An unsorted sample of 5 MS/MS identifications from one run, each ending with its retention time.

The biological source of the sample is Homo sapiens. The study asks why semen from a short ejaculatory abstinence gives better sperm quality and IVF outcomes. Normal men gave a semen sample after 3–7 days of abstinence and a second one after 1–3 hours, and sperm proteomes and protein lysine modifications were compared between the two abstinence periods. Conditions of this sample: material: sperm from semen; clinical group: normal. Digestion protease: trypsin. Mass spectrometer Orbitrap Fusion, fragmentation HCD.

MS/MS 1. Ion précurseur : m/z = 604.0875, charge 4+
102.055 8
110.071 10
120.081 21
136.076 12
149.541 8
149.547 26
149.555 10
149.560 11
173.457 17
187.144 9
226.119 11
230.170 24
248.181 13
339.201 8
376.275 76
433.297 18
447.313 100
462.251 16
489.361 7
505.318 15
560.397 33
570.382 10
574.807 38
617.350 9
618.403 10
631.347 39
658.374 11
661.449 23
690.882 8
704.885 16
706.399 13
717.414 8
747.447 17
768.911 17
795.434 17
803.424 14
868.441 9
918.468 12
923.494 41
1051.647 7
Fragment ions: y1 (376.275), y2 (447.313), y3 (560.397), y4 (661.449), b3 (658.374), b4 (795.434), b5 (923.494), b5++ (462.251), b7++ (574.807), b8++ (631.347), b9++ (704.885), b10++ (768.911), b11-H2O++ (803.424), b12-NH3++ (868.441), b13-H2O++ (918.468), int. QP (226.119), int. PQL (339.201), E immonium (102.055), H immonium (110.071), F immonium (120.081), cleaved tag (230.170)
Leading candidate: (tmt)-WELHQPQLFQSETLAK(tmt)
Assignment confidence: high
RT: 28.6 min

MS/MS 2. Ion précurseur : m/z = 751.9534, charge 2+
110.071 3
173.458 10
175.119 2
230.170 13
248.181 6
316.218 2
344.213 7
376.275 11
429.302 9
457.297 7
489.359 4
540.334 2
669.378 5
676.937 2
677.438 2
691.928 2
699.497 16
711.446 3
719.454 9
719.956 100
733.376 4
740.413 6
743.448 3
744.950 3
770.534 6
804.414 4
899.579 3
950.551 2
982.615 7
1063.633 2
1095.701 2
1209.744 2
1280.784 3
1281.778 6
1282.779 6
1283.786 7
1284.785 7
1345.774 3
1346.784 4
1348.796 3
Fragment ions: y1 (376.275), y2 (489.359), y4 (699.497), y5 (770.534), y6 (899.579), b1 (344.213), b2 (457.297), b4 (733.376), b5 (804.414), y7-CH4SO (982.615), y8-CH4SO (1095.701), b3-CH4SO (540.334), b4-CH4SO (669.378), b5-CH4SO (740.413), b7-CH4SO (950.551), b8-CH4SO (1063.633), a1 (316.218), a2 (429.302), precursor-CH4SO++ (719.956), precursor-NH3++ (743.448), cleaved tag (230.170)
Leading candidate: (tmt)-NIM(ox)EAPLLK(tmt)
Assignment confidence: high
RT: 24.2 min

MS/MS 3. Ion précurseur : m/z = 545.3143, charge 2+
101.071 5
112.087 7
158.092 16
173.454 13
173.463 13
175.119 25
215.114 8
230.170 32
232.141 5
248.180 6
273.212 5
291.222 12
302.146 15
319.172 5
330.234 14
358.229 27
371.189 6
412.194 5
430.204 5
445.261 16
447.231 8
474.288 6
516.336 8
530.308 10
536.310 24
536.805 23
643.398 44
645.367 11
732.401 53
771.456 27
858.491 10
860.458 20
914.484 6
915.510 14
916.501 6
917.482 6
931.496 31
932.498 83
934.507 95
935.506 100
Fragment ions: y1 (175.119), y2 (232.141), y3 (319.172), y4 (447.231), y6 (645.367), y7 (732.401), b1 (358.229), b2 (445.261), b4 (643.398), b5 (771.456), b6 (858.491), b7 (915.510), y1-NH3 (158.092), y2-NH3 (215.114), y3-NH3 (302.146), y4-NH3 (430.204), a1 (330.234), a3 (516.336), precursor-H2O++ (536.310), precursor-NH3++ (536.805), Q immonium (101.071), R-NH3 immonium (112.087), cleaved tag (230.170)
Leading candidate: (tmt)-QSVVQSGR
Assignment confidence: high
RT: 10.2 min

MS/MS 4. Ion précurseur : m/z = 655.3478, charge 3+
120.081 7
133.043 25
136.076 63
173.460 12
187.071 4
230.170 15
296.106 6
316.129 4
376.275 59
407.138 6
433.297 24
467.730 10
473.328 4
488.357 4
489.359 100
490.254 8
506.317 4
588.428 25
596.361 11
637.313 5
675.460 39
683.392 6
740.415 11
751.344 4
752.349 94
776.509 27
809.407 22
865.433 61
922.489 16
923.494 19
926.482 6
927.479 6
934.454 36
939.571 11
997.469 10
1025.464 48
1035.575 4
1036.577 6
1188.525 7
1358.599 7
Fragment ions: y1 (376.275), y2 (489.359), y3 (588.428), y4 (675.460), y5 (776.509), y6 (939.571), b2 (490.254), b4 (752.349), b5 (865.433), b6 (1025.464), b7 (1188.525), b9-H2O (1358.599), a6 (997.469), F immonium (120.081), C(cam) immonium (133.043), Y immonium (136.076), cleaved tag (230.170)
Leading candidate: (tmt)-MEFDIC(cam)YTSVLK(tmt)
Assignment confidence: high
Looks chimeric with: (tmt)-YLMGDLLGEGSYGK(tmt), charge 3, m/z 654.36; its peaks: y2 (433.297), b2 (506.317), y3 (596.361), y4 (683.392), y5 (740.415), b5 (809.407), b6 (922.489), y7 (926.482), b7 (1035.575)
RT: 33.0 min

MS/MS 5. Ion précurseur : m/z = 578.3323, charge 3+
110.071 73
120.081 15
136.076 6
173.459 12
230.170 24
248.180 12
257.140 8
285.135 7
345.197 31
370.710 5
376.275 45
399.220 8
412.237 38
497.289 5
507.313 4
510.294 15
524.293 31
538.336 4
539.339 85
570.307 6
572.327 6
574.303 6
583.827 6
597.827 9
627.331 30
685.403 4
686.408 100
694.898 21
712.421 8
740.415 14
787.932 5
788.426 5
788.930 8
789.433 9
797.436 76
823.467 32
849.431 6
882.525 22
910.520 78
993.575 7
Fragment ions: y1 (376.275), y2 (539.339), y3 (686.408), y4 (823.467), y4++ (412.237), y6 (993.575), y6++ (497.289), y10++ (694.898), b1 (345.197), b3 (570.307), b4 (627.331), b5 (740.415), b6 (797.436), b7 (910.520), b8++ (524.293), b9++ (597.827), a5 (712.421), a7 (882.525), precursor-H2O+++ (572.327), int. HF-CO (257.140), int. HF (285.135), H immonium (110.071), F immonium (120.081), Y immonium (136.076), cleaved tag (230.170)
Leading candidate: (tmt)-DPQGLGLHFYK(tmt)
Assignment confidence: high
RT: 25.2 min